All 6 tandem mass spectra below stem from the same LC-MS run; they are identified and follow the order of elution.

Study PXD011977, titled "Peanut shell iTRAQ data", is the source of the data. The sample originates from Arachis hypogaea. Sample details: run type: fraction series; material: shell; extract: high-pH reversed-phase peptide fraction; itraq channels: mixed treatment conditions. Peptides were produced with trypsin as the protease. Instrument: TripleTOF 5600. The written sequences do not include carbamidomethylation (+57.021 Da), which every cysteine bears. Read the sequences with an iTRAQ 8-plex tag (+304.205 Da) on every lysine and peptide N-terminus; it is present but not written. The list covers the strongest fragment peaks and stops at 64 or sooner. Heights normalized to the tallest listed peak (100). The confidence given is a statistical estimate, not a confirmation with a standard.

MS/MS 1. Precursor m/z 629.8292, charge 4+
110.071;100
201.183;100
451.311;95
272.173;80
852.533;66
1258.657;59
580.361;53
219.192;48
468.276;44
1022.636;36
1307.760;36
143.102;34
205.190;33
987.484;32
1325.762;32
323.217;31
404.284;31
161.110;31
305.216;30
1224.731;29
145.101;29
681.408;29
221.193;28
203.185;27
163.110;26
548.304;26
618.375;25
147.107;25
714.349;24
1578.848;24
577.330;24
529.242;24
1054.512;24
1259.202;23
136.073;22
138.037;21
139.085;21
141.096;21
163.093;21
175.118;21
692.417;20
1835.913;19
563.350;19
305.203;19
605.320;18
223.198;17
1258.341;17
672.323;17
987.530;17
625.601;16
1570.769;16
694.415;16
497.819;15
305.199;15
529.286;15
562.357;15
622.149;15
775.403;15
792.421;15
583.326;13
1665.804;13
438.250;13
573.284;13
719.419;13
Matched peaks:
451.311 → y1 +K
580.361 → y2 +E
681.408 → y3 +T
1054.512 → y6 +DEE
852.533 → b2 +KD
1022.636 → b4 +GL
1224.731 → b6 +MA
1325.762 → b7 +T
1835.913 → b11
562.357 → y2-18
792.421 → y4-18
1307.760 → b7-18
1258.657 → precursor^2
110.071 → Imm-H
Top candidate: KDGLMATHDEETEK
Confidence: near certain
Theoretical neutral mass: 2515.3356 Da
Mass error: -19.0 ppm
Intensity explained: 32%
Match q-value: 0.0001

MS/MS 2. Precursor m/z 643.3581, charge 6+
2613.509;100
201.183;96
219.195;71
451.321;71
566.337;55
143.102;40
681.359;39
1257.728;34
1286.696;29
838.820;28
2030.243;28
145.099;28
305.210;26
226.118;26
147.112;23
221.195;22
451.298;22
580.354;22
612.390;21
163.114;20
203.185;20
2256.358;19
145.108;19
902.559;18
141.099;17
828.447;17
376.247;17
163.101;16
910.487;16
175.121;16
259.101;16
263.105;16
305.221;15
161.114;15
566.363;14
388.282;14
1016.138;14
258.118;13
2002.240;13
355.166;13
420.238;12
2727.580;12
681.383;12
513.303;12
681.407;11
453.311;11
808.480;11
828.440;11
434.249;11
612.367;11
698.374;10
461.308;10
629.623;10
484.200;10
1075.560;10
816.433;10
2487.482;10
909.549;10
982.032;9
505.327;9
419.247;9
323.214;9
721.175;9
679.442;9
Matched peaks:
451.321 → y1 +K
566.337 → y2 +D
681.383 → y3 +D
828.440 → y4 +F
1016.138 → b7^2
2256.358 → b9 +PQ
1257.728 → b11^2 +EE
838.820 → b11^3
2613.509 → b12 +V
909.549 → b13^3 +I
484.200 → internal PQEE
305.210 → whole tag
Top candidate: KKEGENKPQEEVIATEFDDK
Confidence: very likely
Theoretical neutral mass: 3854.1655 Da
Mass error: -15.7 ppm
Intensity explained: 28%
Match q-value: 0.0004

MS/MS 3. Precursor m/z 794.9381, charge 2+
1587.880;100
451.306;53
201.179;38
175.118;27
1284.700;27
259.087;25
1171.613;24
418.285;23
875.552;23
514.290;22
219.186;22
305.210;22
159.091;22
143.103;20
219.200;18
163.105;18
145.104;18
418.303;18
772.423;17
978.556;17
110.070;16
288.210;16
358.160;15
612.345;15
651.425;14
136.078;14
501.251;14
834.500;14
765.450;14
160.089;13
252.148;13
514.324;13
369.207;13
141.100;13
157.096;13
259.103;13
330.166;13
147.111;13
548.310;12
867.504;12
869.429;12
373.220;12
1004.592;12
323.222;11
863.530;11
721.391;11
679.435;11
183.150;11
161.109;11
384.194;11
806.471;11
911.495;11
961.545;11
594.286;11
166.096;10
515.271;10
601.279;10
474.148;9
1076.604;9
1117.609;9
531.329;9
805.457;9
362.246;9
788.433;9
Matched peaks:
175.118 → y1 +R
514.290 → y4 +LPE
1171.613 → y10
418.303 → b1 +L
863.530 → b5
384.194 → y3-17
Top candidate: LFLANPDLPER
Confidence: very likely
Theoretical neutral mass: 1587.8927 Da
Mass error: -19.6 ppm
Intensity explained: 10%
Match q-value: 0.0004
Source protein: NADH:flavin oxidoreductase/NADH oxidase N-terminal domain-containing protein (Ahy_A06g030606, A0A445CWS4)

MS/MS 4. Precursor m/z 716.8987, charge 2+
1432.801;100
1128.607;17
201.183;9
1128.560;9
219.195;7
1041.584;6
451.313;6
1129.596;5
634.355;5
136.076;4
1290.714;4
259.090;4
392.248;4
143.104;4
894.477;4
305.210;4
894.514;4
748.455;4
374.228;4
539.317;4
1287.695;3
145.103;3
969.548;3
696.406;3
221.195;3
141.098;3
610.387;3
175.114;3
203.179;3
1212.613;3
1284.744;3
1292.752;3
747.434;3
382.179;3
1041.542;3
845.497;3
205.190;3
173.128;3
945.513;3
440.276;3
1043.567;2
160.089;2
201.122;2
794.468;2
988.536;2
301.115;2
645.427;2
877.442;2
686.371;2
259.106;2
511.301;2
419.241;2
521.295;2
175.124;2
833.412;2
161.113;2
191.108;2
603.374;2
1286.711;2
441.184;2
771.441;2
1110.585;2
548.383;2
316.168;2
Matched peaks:
175.124 → y1 +R
634.355 → y6
747.434 → y7 +I
374.228 → y7^2
894.514 → y8 +F
1041.584 → y9 +F
521.295 → y9^2
392.248 → b1 +S
539.317 → b2 +F
316.168 → y3-17
969.548 → b6-18
Top candidate: SFFISTIASR
Confidence: very likely
Theoretical neutral mass: 1431.8029 Da
Mass error: -14.0 ppm
Intensity explained: 12%
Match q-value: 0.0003
Source protein: Allene oxide synthase (Ahy_B10g106448, A0A444XAV7)

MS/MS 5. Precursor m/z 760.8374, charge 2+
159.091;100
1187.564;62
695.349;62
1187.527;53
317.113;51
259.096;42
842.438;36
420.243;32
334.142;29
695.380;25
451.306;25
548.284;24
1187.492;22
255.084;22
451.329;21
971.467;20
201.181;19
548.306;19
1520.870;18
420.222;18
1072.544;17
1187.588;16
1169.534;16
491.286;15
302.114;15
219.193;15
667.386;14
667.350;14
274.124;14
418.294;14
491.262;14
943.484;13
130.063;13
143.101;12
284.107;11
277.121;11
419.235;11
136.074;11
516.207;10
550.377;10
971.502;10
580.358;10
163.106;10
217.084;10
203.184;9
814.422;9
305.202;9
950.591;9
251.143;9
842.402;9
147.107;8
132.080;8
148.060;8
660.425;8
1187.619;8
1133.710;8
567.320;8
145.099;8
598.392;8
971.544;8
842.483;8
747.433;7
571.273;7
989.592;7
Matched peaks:
148.060 → y1 +E
334.142 → y2 +W
420.243 → b1 +D
491.286 → b2 +A
548.306 → b3 +G
695.380 → b4 +F
842.438 → b5 +F
971.467 → b6 +E
1072.544 → b7 +T
1187.564 → b8 +D
1169.534 → b8-18
159.091 → Imm-W
Top candidate: DAGFFETDWE
Confidence: near certain
Theoretical neutral mass: 1519.6774 Da
Mass error: -11.3 ppm
Intensity explained: 33%
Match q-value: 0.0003
Source protein: Transmembrane protein adipocyte-associated (Ahy_A09g044479, A0A445BK65)

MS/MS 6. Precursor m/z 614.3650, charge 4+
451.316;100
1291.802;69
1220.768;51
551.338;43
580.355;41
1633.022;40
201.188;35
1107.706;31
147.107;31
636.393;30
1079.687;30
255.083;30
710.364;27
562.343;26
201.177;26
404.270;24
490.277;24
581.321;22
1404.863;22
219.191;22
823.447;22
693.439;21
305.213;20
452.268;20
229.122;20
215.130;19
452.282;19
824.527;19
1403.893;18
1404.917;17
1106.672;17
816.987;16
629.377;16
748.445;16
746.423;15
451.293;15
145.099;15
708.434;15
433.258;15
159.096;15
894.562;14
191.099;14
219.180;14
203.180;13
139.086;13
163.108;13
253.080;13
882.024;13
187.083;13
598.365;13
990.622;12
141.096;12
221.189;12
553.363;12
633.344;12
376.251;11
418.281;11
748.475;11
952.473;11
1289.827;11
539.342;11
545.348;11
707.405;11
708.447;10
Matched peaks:
451.316 → y1 +K
580.355 → y2 +E
693.439 → y3 +L
824.527 → b2 +SK
1107.706 → b5 +PSV
1220.768 → b6 +L
1291.802 → b7 +A
1404.917 → b8 +L
1633.022 → b10 +ID
562.343 → y2-18
404.270 → b2-17^2
990.622 → b4-18
545.348 → b5-18^2
305.213 → whole tag
Top candidate: SKPSVLALIDELEK
Confidence: near certain
Theoretical neutral mass: 2453.4873 Da
Mass error: -23.0 ppm
Intensity explained: 35%
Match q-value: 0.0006